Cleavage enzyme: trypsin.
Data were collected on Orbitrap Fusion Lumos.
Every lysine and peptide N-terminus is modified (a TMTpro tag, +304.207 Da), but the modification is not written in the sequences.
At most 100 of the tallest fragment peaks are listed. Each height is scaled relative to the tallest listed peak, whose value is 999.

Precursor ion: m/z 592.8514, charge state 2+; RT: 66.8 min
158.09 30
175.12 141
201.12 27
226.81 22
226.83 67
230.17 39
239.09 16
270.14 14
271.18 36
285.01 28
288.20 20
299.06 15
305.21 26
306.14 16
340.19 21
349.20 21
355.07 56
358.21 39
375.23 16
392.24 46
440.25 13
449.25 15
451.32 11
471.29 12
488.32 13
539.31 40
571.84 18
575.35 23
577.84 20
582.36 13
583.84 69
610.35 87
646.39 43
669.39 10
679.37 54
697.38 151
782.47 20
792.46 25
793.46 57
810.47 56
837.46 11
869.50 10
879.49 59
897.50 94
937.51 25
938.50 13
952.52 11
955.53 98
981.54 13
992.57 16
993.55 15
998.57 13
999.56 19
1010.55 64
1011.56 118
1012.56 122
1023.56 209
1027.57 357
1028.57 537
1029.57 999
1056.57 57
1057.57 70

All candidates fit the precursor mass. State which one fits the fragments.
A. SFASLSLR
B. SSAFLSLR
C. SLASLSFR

A, which is SFASLSLR. The counts of b and y ions that match are 13 for A, 9 for B and 3 for C.

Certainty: 0.99
Explained peaks: 175.12 -> y1+, 288.20 -> y2+, 375.23 -> y3+, 488.32 -> y4+, 575.35 -> y5+, 646.39 -> y6+, 793.46 -> y7+, 392.24 -> b1+, 539.31 -> b2+, 610.35 -> b3+, 697.38 -> b4+, 810.47 -> b5+, 897.50 -> b6+, 158.09 -> y1-NH3+, 271.18 -> y2-NH3+, 358.21 -> y3-NH3+, 471.29 -> y4-NH3+, 679.37 -> b4-H2O+, 792.46 -> b5-H2O+, 879.49 -> b6-H2O+, 992.57 -> b7-H2O+, 582.36 -> a3+, 669.39 -> a4+, 782.47 -> a5+, 869.50 -> a6+, 583.84 -> prec-H2O++, 306.14 -> FAS internal, 305.21 -> intact tag